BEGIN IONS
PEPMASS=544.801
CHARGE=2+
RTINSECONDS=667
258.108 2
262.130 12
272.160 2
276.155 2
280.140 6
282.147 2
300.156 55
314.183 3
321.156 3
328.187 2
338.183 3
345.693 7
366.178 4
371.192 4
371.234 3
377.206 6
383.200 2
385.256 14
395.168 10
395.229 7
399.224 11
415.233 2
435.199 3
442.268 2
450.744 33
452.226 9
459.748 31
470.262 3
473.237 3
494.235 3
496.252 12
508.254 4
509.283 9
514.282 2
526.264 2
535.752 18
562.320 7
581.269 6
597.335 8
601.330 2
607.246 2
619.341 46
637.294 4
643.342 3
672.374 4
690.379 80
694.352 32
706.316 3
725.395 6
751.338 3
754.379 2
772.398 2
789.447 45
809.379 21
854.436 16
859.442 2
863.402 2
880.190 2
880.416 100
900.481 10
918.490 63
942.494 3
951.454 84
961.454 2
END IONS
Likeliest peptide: AVEVAGGKTEK - near certain, 99%
Mods: none | Chemical formula: C46H81N13O17 | Theoretical neutral mass: 1087.5873 Da | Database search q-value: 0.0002 | Specificity: one end was not made by the enzyme | Residues the ladder does not order: G7-K8
Identified fragments:
m/z 276.155: y2
m/z 377.206: y3
m/z 562.320: y5
m/z 619.341: y6
m/z 690.379: y7
m/z 345.693: y7 2+
m/z 789.447: y8
m/z 395.229: y8 2+
m/z 918.490: y9
m/z 459.748: y9 2+
m/z 509.283: y10 2+
m/z 300.156: b3
m/z 399.224: b4
m/z 470.262: b5
m/z 942.494: b10
m/z 601.330: y6-H2O
m/z 672.374: y7-H2O
m/z 900.481: y9-H2O
m/z 450.744: y9-H2O 2+
m/z 282.147: b3-H2O
m/z 272.160: a3
m/z 442.268: a5
m/z 314.183: int AGGK
m/z 328.187: int VEV

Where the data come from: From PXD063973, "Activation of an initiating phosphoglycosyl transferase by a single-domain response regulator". Species of origin: Myxococcus xanthus DK 1622. Experimental condition: strain: DK1622 background; material: cells. Proteins were digested with trypsin. Fragment spectra were generated by HCD and measured on Orbitrap Exploris 480.